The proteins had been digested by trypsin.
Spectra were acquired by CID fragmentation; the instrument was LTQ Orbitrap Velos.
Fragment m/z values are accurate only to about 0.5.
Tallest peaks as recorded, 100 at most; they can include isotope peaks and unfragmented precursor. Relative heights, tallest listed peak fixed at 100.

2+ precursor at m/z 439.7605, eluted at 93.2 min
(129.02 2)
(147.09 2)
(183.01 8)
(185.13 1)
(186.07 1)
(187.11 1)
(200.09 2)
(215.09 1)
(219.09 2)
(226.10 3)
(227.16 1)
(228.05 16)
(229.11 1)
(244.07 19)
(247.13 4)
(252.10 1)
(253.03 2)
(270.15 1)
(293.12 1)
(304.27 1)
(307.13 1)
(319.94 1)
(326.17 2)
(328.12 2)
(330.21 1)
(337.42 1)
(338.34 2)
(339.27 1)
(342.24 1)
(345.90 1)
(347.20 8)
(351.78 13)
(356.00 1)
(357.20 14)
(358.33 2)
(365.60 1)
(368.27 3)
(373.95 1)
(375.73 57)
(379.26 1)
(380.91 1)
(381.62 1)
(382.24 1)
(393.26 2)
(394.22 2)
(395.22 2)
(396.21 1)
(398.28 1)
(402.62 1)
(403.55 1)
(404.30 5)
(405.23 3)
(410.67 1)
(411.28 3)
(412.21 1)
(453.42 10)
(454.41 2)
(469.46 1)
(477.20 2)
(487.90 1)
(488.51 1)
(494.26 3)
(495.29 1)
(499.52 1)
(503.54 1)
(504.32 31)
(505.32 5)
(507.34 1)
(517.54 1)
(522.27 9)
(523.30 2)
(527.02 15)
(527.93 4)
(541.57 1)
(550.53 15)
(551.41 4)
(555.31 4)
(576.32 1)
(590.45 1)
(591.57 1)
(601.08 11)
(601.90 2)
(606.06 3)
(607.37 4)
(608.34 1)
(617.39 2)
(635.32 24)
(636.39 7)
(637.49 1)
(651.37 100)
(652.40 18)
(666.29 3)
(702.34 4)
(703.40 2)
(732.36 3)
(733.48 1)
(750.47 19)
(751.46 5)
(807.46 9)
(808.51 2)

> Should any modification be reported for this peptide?
No, nothing to report.

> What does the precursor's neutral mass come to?
877.506 Da, which is the difference m/z − 1.00728 multiplied by 2.

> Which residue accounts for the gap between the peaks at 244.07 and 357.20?
Delta = 113.13; match: leucine or isoleucine (L/I) (residue mass 113.08).

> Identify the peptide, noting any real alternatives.
AGVFFLPK 99%

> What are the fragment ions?
129.02 -> b(2) | 226.10 -> y(2)-H2O | 228.05 -> b(3) | 244.07 -> y(2) | 326.17 -> y(5)(2+) | 347.20 -> a(4) | 357.20 -> y(3) | 358.33 -> y(3)+i | 375.73 -> y(6)(2+) | 404.30 -> y(7)(2+) | 494.26 -> a(5) | 504.32 -> y(4) | 505.32 -> y(4)+i | 522.27 -> b(5) | 523.30 -> b(5)+i | 607.37 -> a(6) | 635.32 -> b(6) | 636.39 -> b(6)+i | 651.37 -> y(5) | 652.40 -> y(5)+i | 732.36 -> b(7) | 733.48 -> b(7)+i | 750.47 -> y(6) | 751.46 -> y(6)+i | 807.46 -> y(7) | 808.51 -> y(7)+i

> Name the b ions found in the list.
b2, b3, b5, b6 and b7.

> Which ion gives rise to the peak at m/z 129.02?
mz=129.02; ion=b(2); description=the first 2 residues (AG), charge 1+